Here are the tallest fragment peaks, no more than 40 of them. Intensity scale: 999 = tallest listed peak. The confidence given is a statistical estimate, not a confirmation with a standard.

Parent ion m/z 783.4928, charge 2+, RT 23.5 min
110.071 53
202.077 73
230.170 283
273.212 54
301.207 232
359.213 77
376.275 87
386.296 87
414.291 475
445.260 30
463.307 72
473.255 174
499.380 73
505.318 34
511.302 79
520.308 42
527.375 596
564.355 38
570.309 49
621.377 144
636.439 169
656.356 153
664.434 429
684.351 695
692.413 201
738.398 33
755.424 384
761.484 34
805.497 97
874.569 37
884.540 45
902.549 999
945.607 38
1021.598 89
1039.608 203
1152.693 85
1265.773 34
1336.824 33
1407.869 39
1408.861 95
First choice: [+229.1629]-AIIHPIAGTSK[+229.1629], 99%
Modifications: a TMT 6/10/11-plex tag on the N-terminus and a TMT 6/10/11-plex tag on K11
Molecular formula: C66[13C]8H126N16[15N]2O18
Share of listed intensity explained: 72%
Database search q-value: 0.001
Measured neutral mass: 1564.971 Da
Order not fixed by the main ion series: none
Ions assigned:
110.071 53 immonium H
202.077 73 ?
230.170 283 tag ion
273.212 54 a1
301.207 232 b1
359.213 77 ?
376.275 87 y1
386.296 87 a2
414.291 475 b2
445.260 30 ?
463.307 72 y2
473.255 174 ?
499.380 73 a3
505.318 34 ?
511.302 79 y8-H2O^2+
520.308 42 y8^2+
527.375 596 b3
564.355 38 y3
570.309 49 ?
621.377 144 y4
636.439 169 a4
656.356 153 ?
664.434 429 b4
684.351 695 ?
692.413 201 y5
738.398 33 ?
755.424 384 ?
761.484 34 b5
805.497 97 y6
874.569 37 b6
884.540 45 y7-H2O
902.549 999 y7
945.607 38 b7
1021.598 89 y8-H2O
1039.608 203 y8
1152.693 85 y9
1265.773 34 y10
1336.824 33 ?
1407.869 39 ?
1408.861 95 ?

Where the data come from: Species: Chryseobacterium sp. P567. Conditions of this sample: strain: WX1; material: cells; time: 24 h; medium: doxycycline degradation medium. Cleaved with trypsin. Setup: Orbitrap Exploris 480, HCD.